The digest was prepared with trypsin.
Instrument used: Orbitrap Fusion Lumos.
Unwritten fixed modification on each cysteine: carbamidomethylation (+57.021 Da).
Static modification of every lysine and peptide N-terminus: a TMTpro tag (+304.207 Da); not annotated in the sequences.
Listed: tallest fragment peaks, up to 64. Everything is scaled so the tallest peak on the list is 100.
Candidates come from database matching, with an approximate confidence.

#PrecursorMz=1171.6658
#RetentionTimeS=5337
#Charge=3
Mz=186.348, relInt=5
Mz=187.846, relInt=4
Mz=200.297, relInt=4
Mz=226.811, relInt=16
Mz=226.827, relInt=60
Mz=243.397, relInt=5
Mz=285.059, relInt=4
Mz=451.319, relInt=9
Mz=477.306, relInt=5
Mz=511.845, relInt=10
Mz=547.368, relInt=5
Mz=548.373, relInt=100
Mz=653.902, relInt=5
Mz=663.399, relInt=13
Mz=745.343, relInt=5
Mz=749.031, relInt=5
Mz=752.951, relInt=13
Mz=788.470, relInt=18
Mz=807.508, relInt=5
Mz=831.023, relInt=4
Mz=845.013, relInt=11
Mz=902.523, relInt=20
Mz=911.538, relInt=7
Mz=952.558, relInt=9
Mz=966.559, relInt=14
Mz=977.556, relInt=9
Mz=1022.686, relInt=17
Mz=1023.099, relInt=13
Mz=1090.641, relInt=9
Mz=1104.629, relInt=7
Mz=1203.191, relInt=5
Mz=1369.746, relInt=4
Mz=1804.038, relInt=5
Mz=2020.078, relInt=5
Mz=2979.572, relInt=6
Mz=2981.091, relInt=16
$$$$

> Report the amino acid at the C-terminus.
Lysine, i.e. K.

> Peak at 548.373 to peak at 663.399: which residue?
Taking the difference yields 115.026, in agreement with aspartate (D), residue mass 115.027.

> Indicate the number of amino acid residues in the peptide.
A total of 24 residues.

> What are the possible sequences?
#1 ATLKPEGQAALDQLYSQLSNLDPK (0.99)

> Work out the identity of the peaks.
y1+ = 451.319, y2+ = 548.373, y3+ = 663.399, y6+ = 977.556, y7+ = 1090.641, b4+ = 1022.686, b4++ = 511.845, b9++ = 752.951, b10++ = 788.470, b11++ = 845.013, b12+ = 1804.038, b12++ = 902.523, b13++ = 966.559, b14++ = 1023.099, b15++ = 1104.629

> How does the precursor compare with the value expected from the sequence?
Theoretical m/z 1171.6642; mass error +1.4 ppm.

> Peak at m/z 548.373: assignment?
The peak at m/z 548.373 belongs to y2+, i.e. the last 2 residues (PK), charge 1+.

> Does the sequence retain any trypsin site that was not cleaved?
Zero missed sites.